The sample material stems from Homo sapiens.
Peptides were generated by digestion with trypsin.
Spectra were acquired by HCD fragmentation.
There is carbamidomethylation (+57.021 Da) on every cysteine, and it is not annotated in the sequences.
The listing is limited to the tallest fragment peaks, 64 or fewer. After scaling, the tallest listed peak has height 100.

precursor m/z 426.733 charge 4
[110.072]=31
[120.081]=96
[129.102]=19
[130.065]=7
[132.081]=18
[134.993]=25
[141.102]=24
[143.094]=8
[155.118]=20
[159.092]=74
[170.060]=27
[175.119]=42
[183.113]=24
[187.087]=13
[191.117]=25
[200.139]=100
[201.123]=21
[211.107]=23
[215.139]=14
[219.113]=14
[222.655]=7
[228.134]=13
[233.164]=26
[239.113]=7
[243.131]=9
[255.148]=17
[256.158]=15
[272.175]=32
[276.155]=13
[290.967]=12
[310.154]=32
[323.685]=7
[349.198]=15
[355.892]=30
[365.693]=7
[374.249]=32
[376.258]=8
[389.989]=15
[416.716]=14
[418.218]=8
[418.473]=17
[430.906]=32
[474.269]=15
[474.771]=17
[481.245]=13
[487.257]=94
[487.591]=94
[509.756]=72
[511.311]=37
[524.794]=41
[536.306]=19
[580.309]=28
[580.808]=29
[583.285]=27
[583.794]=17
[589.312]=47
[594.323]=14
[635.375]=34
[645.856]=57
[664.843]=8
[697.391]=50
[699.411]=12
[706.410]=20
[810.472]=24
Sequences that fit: {"NIWLETHIWHAKR": 0.99}
Mods: none
Molecular formula: C80H118N24O18
Monoisotopic mass: 1702.9056 Da
Share of listed intensity explained: 41%
Source protein: Ribonucleases P/MRP protein subunit POP1 (POP1, Q99575)
Location: 199-211
Organism: Homo sapiens
Observed mass: 1702.903 Da
Residues the ladder does not order: N1-I2, A11-K12
Peak annotations: 200.139 -> a2; 159.092 -> imm. W; 645.856 -> y10++; 697.391 -> y5; 589.312 -> y9++; 175.119 -> y1; 524.794 -> y8++; 511.311 -> y4; 374.249 -> y3; 430.906 -> y10+++; 110.072 -> imm. H; 580.808 -> y9-H2O++ isotope; 580.309 -> y9-H2O++; 810.472 -> y6; 211.107 -> b2-NH3; 474.771 -> y7++ isotope; 256.158 -> y4++; 474.269 -> y7++; 349.198 -> y5++; 228.134 -> b2